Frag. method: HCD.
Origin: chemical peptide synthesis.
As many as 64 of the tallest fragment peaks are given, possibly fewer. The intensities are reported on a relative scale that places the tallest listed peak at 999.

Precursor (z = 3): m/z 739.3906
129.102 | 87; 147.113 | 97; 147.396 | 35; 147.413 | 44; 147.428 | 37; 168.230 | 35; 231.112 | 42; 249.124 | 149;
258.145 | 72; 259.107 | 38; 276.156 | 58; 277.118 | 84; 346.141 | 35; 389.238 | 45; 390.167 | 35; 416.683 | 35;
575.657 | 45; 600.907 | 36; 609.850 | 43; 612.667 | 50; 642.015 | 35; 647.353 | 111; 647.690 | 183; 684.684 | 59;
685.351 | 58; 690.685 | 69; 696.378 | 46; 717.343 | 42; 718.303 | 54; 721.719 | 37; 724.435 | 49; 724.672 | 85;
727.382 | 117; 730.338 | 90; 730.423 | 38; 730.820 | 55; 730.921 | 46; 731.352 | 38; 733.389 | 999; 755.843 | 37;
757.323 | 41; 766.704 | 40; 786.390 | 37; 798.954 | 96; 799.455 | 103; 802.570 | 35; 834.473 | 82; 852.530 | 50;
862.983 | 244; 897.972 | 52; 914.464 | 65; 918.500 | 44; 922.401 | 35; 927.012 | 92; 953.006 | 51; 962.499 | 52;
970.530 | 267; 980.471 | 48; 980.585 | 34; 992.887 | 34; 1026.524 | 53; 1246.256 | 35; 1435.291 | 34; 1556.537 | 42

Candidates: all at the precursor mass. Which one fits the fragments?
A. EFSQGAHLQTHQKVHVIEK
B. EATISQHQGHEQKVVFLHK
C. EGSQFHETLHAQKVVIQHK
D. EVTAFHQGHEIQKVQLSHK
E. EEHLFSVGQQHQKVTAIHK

EFSQGAHLQTHQKVHVIEK, listed as A.

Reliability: very high, 99%
Peak labels: y1 at 147.113, y2 at 276.156, y3 at 389.238, y6 at 724.435, y7 at 852.530, y8 at 980.585, y10++ at 609.850, y12++ at 730.423, y13++ at 798.954, y14++ at 834.473, y15++ at 862.983, y16++ at 927.012, y17++ at 970.530, y17+++ at 647.353, y18+++ at 696.378, b2 at 277.118, b7 at 757.323, b16++ at 914.464, y1-H2O at 129.102, y2-H2O at 258.145, y16-NH3++ at 918.500, b2-H2O at 259.107, b3-H2O at 346.141, b17-NH3++ at 962.499, b18-H2O++ at 1026.524, a2 at 249.124, precursor-H2O+++ at 733.389, y17+++ isotope at 647.690, y12++ isotope at 730.921, y13++ isotope at 799.455